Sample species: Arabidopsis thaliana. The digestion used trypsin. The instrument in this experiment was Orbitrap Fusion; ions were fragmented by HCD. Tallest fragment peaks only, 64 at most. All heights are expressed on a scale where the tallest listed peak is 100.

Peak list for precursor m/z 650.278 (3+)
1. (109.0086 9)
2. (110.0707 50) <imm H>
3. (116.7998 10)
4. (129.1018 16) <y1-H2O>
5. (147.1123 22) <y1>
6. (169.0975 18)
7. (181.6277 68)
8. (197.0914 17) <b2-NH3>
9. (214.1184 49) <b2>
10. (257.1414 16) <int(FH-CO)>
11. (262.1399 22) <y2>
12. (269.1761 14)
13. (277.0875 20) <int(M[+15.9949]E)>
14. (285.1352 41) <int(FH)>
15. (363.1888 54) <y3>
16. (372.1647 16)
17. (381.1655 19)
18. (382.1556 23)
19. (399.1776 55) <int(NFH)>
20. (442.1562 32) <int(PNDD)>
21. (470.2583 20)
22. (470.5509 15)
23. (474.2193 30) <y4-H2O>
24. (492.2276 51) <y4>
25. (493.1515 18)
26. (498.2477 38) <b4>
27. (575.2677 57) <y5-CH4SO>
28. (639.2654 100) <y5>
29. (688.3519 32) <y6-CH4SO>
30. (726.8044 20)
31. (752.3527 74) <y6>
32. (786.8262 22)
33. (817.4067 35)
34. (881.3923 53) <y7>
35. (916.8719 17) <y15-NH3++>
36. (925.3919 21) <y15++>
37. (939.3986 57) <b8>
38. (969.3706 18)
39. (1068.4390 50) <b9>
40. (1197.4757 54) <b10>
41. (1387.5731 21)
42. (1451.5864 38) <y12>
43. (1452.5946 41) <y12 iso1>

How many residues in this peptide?
A total of 16 residues.

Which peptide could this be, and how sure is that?
VNFHPNDDEELM[+15.9949]ETDK, probability 99%